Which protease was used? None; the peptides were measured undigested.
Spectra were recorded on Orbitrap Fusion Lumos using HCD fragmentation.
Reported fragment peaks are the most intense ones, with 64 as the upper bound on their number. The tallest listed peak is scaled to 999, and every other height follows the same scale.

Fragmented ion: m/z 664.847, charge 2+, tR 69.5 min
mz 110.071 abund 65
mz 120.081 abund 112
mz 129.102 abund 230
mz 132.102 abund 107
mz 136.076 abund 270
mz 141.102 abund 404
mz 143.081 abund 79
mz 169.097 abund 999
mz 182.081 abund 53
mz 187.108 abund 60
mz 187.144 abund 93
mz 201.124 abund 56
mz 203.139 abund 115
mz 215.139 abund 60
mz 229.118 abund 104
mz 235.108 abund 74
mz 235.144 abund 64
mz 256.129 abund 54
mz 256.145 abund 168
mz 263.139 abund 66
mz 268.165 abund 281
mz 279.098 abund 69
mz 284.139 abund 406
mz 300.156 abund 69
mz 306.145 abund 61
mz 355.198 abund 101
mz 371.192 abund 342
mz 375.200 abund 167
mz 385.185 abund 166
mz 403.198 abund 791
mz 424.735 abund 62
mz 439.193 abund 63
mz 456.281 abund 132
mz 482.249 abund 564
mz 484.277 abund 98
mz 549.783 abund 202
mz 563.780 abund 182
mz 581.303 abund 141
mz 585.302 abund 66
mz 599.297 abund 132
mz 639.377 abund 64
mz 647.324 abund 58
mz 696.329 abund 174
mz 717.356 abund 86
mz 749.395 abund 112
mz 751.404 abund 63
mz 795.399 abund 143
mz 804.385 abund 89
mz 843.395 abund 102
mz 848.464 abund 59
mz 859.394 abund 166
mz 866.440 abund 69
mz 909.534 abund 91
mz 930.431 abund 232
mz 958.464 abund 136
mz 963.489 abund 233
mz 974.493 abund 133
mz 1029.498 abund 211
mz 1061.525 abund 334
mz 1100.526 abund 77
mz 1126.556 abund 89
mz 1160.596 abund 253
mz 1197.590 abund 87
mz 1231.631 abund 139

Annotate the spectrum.
132.10 → y1
203.14 → y2
717.36 → y6
804.39 → y7
974.49 → y9
1061.53 → y10
1160.60 → y11
1231.63 → y12
169.10 → b2
268.17 → b3
355.20 → b4
749.40 → b8
375.20 → b8^2
848.46 → b9
424.74 → b9^2
963.49 → b10
482.25 → b10^2
1126.56 → b11
563.78 → b11^2
1197.59 → b12
599.30 → b12^2
141.10 → a2
187.11 → VS internal
201.12 → LS internal
235.11 → YA internal
279.10 → DY internal
439.19 → SHVD internal
110.07 → H immonium
136.08 → Y immonium

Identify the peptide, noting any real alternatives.
PAVSGLSHVDYAL
Conf.: 0.99

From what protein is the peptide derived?
Acyl-CoA dehydrogenase family member 11 (ACAD11, Q709F0), residues 439 to 451.